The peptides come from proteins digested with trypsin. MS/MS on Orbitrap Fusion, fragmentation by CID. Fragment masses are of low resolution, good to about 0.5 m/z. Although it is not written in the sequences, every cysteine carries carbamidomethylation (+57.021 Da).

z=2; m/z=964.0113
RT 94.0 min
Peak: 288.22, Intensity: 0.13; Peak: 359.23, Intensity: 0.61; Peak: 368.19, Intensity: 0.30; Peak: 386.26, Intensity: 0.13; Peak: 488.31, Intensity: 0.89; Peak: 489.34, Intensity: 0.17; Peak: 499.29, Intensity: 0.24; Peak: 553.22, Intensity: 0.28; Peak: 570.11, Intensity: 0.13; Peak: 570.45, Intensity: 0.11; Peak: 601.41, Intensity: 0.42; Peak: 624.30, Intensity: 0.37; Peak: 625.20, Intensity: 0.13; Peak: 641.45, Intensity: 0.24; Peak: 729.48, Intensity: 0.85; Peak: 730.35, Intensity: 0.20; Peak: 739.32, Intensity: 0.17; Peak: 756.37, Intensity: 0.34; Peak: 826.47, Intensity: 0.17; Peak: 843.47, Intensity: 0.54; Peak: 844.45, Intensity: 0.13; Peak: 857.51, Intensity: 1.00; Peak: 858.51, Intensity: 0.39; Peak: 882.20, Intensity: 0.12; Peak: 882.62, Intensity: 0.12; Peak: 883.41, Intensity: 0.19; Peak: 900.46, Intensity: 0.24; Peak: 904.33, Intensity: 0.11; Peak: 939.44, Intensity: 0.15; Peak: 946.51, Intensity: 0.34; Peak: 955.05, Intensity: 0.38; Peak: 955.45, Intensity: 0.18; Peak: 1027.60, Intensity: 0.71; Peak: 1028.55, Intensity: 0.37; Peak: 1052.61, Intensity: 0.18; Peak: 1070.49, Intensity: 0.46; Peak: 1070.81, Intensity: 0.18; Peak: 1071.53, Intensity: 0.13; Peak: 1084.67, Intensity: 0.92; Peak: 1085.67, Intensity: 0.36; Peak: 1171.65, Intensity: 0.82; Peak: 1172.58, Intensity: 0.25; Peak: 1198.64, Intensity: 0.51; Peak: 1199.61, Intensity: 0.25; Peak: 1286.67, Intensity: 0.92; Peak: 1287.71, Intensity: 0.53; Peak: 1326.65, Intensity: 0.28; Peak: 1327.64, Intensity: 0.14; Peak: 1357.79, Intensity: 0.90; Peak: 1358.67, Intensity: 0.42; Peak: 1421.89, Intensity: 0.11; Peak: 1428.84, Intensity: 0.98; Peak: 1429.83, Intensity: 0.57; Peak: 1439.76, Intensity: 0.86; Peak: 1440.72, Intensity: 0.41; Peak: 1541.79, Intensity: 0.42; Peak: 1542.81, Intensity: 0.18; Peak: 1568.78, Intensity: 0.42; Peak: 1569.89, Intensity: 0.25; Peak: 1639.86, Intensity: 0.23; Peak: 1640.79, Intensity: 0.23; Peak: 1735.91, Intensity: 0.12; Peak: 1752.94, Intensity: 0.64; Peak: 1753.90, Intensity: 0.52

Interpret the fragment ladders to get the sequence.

The neutral mass is 1926.008 Da for the 2+ precursor at m/z 964.0113.

y series, C-terminal residue first, counted from water plus a proton (19.018):
y2 288.22: +269.20 = a mass that would fit L/I + R
y3 359.23: +71.01 = A
y4 488.31: +129.08 = E
y5 601.41: +113.10 = L/I
y6 729.48: +128.07 = K/Q
y7 857.51: +128.03 = K/Q
y9 1027.60: +170.09 = a mass that would fit A + V, or G + L/I
y10 1084.67: +57.07 = G
y11 1171.65: +86.98 = S
y12 1286.67: +115.02 = D
y13 1357.79: +71.12 = A
y14 1428.84: +71.05 = A
y15 1541.79: +112.95 = L/I
From the end of the y ladder to the whole peptide (MH+): 385.23 = a stretch of undetermined residues

b series, reading in from the N-terminus, initial value a proton (1.007):
b 386.26: +385.25 = a stretch of undetermined residues
b 499.29: +113.03 = L/I
b 570.45: +71.16 = A
b 641.45: +71.00 = A
b 756.37: +114.92 = D
b 843.47: +87.10 = S
b 900.46: +56.99 = G
b 1070.49: +170.03 = a mass that would fit A + V, or G + L/I
b 1198.64: +128.15 = K/Q
b 1326.65: +128.01 = K/Q
b 1439.76: +113.11 = L/I
b 1568.78: +129.02 = E
b 1639.86: +71.08 = A
b 1752.94: +113.08 = L/I
The whole peptide (MH+ - H2O) lies 156.06 above the last b ion, matching R

These steps get as far as {385.25}LAADSG{170.03}(K/Q)(K/Q)LEALR, leaving the gaps open. Each L may be isoleucine.

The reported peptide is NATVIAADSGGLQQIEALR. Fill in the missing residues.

- NATV: calculated 385.196, observed 385.25
- GL: calculated 170.106, observed 170.03
Whole peptide: calculated 1926.017 Da, measured 1926.008.

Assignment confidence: 0.99
Peak assignments:
857.51	y7
1428.84	y14
1084.67	y10
1286.67	y12
1357.79	y13
488.31	y4
1439.76	b15
729.48	y6
1171.65	y11
1027.60	y9
1752.94	b18
359.23	y3
1429.83	y14 isotope
843.47	b9
1287.71	y12 isotope
1753.90	b18 isotope
1198.64	b13
1070.49	b12
601.41	y5
1541.79	y15
1568.78	b16
1358.67	y13 isotope
1440.72	b15 isotope
858.51	y7 isotope
955.05	parent-H2O 2+
624.30	b7-NH3
1028.55	y9 isotope
1085.67	y10 isotope
756.37	b8
368.19	b4-H2O
553.22	b6-NH3
1326.65	b14
1569.89	b16 isotope
1199.61	b13 isotope
1172.58	y11 isotope
900.46	b10
641.45	b7
499.29	b5
1639.86	b17
1640.79	b17 isotope
730.35	y6 isotope
883.41	b10-NH3
1542.81	y15 isotope
1052.61	b12-H2O
826.47	b9-NH3
489.34	y4 isotope
739.32	b8-NH3
939.44	b11-H2O
1327.64	b14 isotope
288.22	y2
844.45	b9 isotope
625.20	b7-NH3 isotope
386.26	b4
1735.91	b18-NH3
570.45	b6